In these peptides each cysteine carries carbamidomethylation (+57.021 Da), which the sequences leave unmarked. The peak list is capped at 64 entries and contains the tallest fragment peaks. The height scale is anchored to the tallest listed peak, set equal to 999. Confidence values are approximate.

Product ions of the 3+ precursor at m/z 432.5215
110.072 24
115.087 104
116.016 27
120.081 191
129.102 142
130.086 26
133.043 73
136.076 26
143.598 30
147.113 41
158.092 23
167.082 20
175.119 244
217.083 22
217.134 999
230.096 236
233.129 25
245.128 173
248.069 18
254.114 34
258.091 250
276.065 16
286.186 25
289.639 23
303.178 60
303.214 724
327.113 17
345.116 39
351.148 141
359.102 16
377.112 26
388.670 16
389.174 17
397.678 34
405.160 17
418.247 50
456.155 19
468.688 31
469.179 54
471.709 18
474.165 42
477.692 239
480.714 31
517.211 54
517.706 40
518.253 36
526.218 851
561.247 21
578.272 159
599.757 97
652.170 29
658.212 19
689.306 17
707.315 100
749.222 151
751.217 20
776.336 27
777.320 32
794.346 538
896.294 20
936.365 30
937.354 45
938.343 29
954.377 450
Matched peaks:
* 175.119 = y(1) +R
* 303.214 = y(2) +K
* 578.272 = y(4) +CD
* 289.639 = y(4)^2
* 707.315 = y(5) +E
* 794.346 = y(6) +S
* 397.678 = y(6)^2
* 954.377 = y(7) +C
* 477.692 = y(7)^2
* 526.218 = y(8)^2 +P
* 351.148 = y(8)^3
* 599.757 = y(9)^2 +F
* 245.128 = b(2) +PF
* 158.092 = y(1)-17
* 286.186 = y(2)-17
* 143.598 = y(2)-17^2
* 561.247 = y(4)-17
* 689.306 = y(5)-18
* 776.336 = y(6)-18
* 777.320 = y(6)-17
* 388.670 = y(6)-18^2
* 936.365 = y(7)-18
* 937.354 = y(7)-17
* 468.688 = y(7)-18^2
* 469.179 = y(7)-17^2
* 517.211 = y(8)-18^2
* 517.706 = y(8)-17^2
* 217.134 = a(2)
* 217.083 = internal SE
* 230.096 = internal PC-28
* 248.069 = internal CS
* 258.091 = internal PC
* 276.065 = internal CD
* 359.102 = internal CSE-18
* 377.112 = internal CSE
* 405.160 = internal FPC
* 474.165 = internal PCSE
* 749.222 = internal PCSECD
* 120.081 = imm. F
* 133.043 = imm. C(cam)
Proposed peptide: PFPCSECDKR - confident, 99%
Modified residues: only the fixed ones | Calculated mass: 1294.5434 Da | Order not fixed by the main ion series: C7-D8

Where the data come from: Conditions of this sample: run type: standard. Dissociation method: HCD. The sample consists of synthetic peptides.